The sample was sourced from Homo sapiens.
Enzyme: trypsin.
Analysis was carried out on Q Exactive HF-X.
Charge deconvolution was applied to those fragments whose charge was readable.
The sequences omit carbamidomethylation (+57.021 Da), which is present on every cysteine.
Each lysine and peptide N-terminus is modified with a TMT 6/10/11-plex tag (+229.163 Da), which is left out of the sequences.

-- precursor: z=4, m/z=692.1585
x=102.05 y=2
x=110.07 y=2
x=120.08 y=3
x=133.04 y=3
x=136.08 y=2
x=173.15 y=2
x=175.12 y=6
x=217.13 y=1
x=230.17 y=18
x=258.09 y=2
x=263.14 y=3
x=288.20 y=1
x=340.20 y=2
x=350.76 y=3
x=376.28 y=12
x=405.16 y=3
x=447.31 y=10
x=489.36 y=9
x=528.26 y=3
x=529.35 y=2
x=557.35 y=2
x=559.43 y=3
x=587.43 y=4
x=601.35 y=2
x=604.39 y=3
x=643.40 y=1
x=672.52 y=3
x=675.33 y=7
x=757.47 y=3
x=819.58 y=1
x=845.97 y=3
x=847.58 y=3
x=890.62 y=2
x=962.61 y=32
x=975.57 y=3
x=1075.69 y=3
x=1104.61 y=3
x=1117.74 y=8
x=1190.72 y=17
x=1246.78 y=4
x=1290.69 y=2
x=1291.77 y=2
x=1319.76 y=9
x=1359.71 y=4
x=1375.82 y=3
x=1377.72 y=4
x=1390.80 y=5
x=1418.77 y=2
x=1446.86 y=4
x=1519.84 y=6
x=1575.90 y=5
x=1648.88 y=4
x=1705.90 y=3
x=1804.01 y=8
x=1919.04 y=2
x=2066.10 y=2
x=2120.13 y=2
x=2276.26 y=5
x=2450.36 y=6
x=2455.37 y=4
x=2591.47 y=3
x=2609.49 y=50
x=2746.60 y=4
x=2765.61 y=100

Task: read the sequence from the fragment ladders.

The precursor, m/z 692.1585 with charge state 4+, has neutral mass 2764.605 Da.

y-ion ladder, read starting at the C-terminus, from H2O plus a proton (19.018):
y1 376.28: +357.26 = K(+229.16)
y2 489.36: +113.08 = L/I
y3 604.39: +115.03 = D
y(n) 1117.74: +513.35 = a gap consistent with K(+229.16) + R
y(n) 1246.78: +129.04 = E
y(n) 1375.82: +129.04 = E
y(n) 1446.86: +71.04 = A
y(n) 1575.90: +129.04 = E
y(n) 1804.01: +228.11 = a gap consistent with D + L/I, or E + V, or M + P
y(n) 1919.04: +115.03 = D
y(n) 2066.10: +147.06 = F
MH+ - last y ion: 699.51 = a gap consistent with K(+229.16) + L/I, after taking off the terminal +229.16

b series read N-terminus first; origin at a proton (1.007):
b1 587.43: +586.42 = K(+229.16) with the terminal +229.16
b3 847.58: +260.15 = a gap consistent with F + L/I
b4 962.61: +115.03 = D
b5 1075.69: +113.08 = L/I
b6 1190.72: +115.03 = D
b7 1319.76: +129.04 = E
b8 1390.80: +71.04 = A
b9 1519.84: +129.04 = E
b10 1648.88: +129.04 = E
b11 1705.90: +57.02 = G

b 587.43 plus y 2066.10 differs from the neutral mass plus two protons by 113.09 = L/I
b 1705.90 plus y 604.39 differs from the neutral mass plus two protons by 456.33 = a gap consistent with K(+229.16) + V

Sequence with mass gaps: KLFDLDEAEEG[456.33]DLK. L = Leu or Ile.

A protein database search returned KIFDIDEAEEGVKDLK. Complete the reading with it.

- VK[TMT6plex]: calculated 456.326, observed 456.33
Peptide mass: 2764.603 Da (calculated).

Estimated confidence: secure, 99%
Peak assignments: 2765.61 precursor; 962.61 b4; 230.17 tag ion; 1190.72 b6; 376.28 y1; 489.36 y2; 1319.76 b7; 1804.01 y12; 1117.74 y6; 1519.84 b9; 1390.80 b8; 1575.90 y10; 1446.86 y9; 1648.88 b10; 587.43 b1; 1246.78 y7; 604.39 y3; 350.76 b2++; 1705.90 b11; 672.52 a2; 1075.69 b5; 1375.82 y8; 120.08 immonium F; 847.58 b3; 559.43 a1; 845.97 y11++; 102.05 immonium E; 2066.10 y14; 1919.04 y13; 1291.77 a7; 643.40 int EGVK; 819.58 a3